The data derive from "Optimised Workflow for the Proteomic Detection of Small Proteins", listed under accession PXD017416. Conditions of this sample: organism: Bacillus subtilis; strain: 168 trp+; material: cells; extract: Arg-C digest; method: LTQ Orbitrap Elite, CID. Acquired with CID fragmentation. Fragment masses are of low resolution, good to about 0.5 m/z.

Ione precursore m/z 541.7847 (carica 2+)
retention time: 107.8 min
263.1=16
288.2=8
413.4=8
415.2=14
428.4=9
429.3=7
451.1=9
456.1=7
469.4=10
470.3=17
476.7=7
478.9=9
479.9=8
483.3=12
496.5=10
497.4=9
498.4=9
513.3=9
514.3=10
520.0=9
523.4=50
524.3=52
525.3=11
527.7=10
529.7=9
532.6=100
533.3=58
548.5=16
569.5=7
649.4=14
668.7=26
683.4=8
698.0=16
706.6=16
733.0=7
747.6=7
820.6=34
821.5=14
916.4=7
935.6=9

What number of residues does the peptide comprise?
It contains 9 residues.

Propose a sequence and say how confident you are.
FDNGTFIIR
Match confidence: confident

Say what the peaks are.
263.1 b2; 288.2 y2; 532.6 parent-H2O(2+); 548.5 y4; 649.4 y5; 706.6 y6; 820.6 y7; 821.5 y7 M+1; 935.6 y8

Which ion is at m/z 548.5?
The peak at m/z 548.5 is y4: the last 4 residues (FIIR), charge 1+.

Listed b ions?
b2.

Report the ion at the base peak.
The peak at m/z 532.6 is the ion parent-H2O(2+), which here means the whole peptide after loss of water.